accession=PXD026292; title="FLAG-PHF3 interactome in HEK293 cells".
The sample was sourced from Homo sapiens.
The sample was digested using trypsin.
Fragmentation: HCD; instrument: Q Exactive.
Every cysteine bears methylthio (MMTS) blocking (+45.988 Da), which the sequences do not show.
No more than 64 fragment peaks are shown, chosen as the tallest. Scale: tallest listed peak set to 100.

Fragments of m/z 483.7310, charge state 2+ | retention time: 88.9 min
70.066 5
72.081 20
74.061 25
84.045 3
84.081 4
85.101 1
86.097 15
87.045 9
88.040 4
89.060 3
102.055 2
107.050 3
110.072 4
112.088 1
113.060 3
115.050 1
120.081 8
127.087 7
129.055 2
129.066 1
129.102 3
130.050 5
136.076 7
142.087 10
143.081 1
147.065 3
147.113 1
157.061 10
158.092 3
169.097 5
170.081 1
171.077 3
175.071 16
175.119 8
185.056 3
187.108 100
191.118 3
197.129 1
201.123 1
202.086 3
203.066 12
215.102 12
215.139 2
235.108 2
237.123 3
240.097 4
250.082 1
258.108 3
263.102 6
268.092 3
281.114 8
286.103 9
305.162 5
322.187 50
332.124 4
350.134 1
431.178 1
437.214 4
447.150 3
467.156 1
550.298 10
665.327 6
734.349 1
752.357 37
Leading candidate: DVSDLDFR [high, 99%]
Elemental formula: C41H63N11O16 | Explained intensity: 65% | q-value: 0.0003 | Observed mass: 965.447 Da | Stretches of unproven order: D1-V2
Explained peaks: a2 187.108; y2 322.187; y6 752.357; V immonium 72.081; internal-SD-CO 175.071; L/I immonium 86.097; b2 215.102; internal-SD 203.066; y4 550.298; y1 175.119; F immonium 120.081; y5 665.327; internal-DF 263.102; y2-NH3 305.162; a1 88.040; y3 437.214; internal-SD-H2O 185.056; y1-NH3 158.092; internal-DF-CO 235.108; y6-H2O 734.349; internal-SDLD 431.178; R-NH3 immonium 112.088